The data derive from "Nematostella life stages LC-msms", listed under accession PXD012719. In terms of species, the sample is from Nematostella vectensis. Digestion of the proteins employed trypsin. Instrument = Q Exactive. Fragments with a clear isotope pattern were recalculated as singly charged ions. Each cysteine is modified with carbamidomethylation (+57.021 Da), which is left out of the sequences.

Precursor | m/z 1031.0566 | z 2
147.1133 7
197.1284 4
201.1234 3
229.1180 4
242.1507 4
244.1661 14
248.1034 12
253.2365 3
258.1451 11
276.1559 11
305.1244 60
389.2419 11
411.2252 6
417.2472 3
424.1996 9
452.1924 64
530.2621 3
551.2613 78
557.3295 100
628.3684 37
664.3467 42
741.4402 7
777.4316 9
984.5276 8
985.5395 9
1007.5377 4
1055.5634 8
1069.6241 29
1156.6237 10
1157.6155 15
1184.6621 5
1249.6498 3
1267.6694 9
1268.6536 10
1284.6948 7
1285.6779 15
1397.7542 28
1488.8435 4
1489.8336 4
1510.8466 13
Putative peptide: [Carbamyl]-GFGFVLLQTADQIAPAIEK (90%)
Modifications: carbamylation on the N-terminus
Elemental formula: C95H149N23O28
Calculated monoisotopic mass: 2060.0942 Da
Explained intensity: 81%
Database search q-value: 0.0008
From protein: RRM domain-containing protein (NEMVEDRAFT_v1g133819, A7SV94)
Protein positions: 50-68
Taxon: Nematostella vectensis
Peak assignments:
147.1133 → y1
242.1507 → LQ internal
248.1034 → b2
258.1451 → y2-18
276.1559 → y2
305.1244 → b3
389.2419 → y3
411.2252 → PAIE internal
417.2472 → GFVL internal
424.1996 → a4
452.1924 → b4
551.2613 → b5
557.3295 → y5
628.3684 → y6
664.3467 → b6
777.4316 → b7
984.5276 → y9
985.5395 → y9+i
1055.5634 → y10
1156.6237 → y11
1267.6694 → y12-17
1284.6948 → y12
1397.7542 → y13
1510.8466 → y14